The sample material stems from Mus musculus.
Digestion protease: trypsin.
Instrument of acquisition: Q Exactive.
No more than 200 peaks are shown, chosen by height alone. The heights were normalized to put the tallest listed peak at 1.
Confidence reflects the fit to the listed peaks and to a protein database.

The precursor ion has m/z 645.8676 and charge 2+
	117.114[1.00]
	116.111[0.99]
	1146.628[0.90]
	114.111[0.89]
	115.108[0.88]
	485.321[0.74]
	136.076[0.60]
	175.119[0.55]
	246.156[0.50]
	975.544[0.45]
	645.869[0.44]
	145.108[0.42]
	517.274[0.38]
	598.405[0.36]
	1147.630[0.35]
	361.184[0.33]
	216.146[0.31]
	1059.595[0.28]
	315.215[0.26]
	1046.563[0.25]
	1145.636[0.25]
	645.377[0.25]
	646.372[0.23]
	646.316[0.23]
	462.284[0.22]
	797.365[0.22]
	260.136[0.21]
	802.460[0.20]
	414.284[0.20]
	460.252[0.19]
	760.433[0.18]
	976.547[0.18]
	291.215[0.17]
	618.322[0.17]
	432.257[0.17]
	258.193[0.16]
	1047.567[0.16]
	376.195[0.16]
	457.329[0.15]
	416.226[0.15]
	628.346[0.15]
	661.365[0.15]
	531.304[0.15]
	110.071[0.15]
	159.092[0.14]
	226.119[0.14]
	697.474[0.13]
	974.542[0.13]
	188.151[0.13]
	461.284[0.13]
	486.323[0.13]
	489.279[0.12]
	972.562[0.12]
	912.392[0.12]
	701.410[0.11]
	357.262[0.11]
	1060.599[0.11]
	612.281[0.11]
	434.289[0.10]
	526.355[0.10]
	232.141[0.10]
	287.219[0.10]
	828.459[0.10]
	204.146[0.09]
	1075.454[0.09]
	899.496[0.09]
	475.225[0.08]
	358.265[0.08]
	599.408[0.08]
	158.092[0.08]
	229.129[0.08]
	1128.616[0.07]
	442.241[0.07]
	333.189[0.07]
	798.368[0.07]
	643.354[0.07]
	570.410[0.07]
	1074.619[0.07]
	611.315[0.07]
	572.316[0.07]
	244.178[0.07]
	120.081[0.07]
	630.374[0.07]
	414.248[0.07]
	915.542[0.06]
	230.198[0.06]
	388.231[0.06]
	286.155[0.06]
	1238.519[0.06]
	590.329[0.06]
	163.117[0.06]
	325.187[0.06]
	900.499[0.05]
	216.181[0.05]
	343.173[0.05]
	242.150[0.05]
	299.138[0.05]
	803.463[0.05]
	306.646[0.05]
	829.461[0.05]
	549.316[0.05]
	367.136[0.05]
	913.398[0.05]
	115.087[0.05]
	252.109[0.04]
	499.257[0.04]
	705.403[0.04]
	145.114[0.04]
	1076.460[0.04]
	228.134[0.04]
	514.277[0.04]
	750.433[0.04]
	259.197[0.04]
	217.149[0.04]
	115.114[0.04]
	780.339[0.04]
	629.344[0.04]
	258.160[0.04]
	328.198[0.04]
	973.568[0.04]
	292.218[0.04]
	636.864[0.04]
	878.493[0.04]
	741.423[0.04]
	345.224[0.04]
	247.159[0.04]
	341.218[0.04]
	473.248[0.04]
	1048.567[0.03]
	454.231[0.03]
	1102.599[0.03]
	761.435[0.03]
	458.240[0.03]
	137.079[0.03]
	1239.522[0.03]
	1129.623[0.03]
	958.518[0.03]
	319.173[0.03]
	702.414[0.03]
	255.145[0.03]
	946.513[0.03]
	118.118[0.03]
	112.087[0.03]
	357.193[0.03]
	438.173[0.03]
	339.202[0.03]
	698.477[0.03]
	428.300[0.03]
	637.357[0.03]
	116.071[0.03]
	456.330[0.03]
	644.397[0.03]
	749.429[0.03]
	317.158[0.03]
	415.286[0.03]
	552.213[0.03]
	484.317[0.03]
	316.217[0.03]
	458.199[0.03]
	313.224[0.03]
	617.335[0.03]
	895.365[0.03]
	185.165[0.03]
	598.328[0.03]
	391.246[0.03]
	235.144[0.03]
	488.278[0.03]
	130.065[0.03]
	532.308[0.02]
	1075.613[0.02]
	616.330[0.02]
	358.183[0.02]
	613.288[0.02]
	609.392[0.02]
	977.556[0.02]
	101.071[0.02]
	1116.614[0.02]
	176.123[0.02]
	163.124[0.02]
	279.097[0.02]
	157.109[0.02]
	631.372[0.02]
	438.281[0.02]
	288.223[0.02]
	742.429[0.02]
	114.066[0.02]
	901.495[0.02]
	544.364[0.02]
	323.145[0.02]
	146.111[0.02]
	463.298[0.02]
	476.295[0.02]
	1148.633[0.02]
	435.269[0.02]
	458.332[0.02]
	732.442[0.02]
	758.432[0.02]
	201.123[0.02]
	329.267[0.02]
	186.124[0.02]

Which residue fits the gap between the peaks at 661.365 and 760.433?
The residue mass of valine (V) is 99.068, which matches the gap of 99.068.

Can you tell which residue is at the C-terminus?
The residue is arginine (R).

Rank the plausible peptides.
[iTRAQ4plex]-SSGLTAVWVAR, 0.99

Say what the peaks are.
112.087  Imm-R-NH3
114.111  tag reporter
115.108  tag reporter
115.114  tag reporter
116.111  tag reporter
117.114  tag reporter
118.118  tag reporter 13C
145.108  tag ion
146.111  tag ion 13C
157.109  y1-H2O
158.092  y1-NH3
159.092  Imm-W
175.119  y1
176.123  y1 13C
204.146  a1
229.129  y2-NH3
232.141  b1
246.156  y2
247.159  y2 13C
319.173  b2
328.198  y3-NH3
345.224  y3
357.193  internal AVW
358.183  b3-H2O
376.195  b3
458.240  internal TAVW
461.284  a4
489.279  b4
514.277  y4-NH3
531.304  y4
532.308  y4 13C
572.316  b5-H2O
590.329  b5
630.374  y5
631.372  y5 13C
636.864  prec-H2O^2
637.357  prec-NH3^2
643.354  b6-H2O
645.869  prec^2
646.372  prec^2 13C
661.365  b6
701.410  y6
702.414  y6 13C
732.442  a7
760.433  b7
761.435  b7 13C
802.460  y7
803.463  y7 13C
915.542  y8
946.513  b8
972.562  y9
973.568  y9 13C
1059.595  y10
1060.599  y10 13C
1116.614  b10

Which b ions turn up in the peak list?
b1, b2, b3, b4, b5, b6, b7, b8 and b10.

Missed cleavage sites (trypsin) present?
No.